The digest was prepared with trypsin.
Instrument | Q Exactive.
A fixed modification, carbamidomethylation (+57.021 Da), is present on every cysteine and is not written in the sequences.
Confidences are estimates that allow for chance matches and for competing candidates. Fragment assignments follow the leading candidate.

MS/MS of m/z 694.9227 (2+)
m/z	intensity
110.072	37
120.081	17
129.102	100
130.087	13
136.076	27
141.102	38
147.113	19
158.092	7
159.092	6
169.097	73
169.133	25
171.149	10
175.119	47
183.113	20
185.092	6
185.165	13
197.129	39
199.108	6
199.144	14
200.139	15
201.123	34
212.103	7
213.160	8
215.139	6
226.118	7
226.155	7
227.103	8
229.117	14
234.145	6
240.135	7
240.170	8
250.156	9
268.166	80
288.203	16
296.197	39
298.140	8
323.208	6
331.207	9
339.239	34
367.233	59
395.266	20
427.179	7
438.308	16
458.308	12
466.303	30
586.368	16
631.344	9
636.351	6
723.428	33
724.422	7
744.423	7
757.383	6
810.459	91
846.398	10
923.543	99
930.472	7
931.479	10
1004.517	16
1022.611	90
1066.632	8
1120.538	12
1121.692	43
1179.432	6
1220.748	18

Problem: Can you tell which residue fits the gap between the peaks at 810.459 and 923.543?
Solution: Measured gap 113.084 versus residue mass 113.084: a match to leucine or isoleucine (L/I).

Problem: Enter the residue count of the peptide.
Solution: A total of 13 residues.

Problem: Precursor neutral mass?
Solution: 1387.831 Da [(m/z − 1.00728) × 2].

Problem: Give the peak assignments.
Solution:
- y1, 175.119
- y2, 288.203
- y4, 458.308
- y5, 586.368
- y6, 723.428
- y7, 810.459
- y8, 923.543
- y9, 1022.611
- y11, 1220.748
- b2, 169.097
- b3, 268.166
- b4, 367.233
- b5, 466.303
- y1-NH3, 158.092
- b3-H2O, 250.156
- a2, 141.102
- a3, 240.170
- a4, 339.239
- a5, 438.308
- int PV-CO, 169.133
- int VV-CO, 171.149
- int IS-H2O, 183.113
- int VI-CO, 185.165
- int PV, 197.129
- int VV, 199.144
- int IS, 201.123
- int VI, 213.160
- int PVV, 296.197
- int PVVV, 395.266
- imm. H, 110.072

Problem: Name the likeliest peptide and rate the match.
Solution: APVVVISHQAVLR
Assignment confidence: 99%

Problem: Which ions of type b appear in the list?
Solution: b2, b3, b4 and b5.

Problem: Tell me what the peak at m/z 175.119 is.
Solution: m/z: 175.119 | Ion: y1 | Description: the last residue (R), charge 1+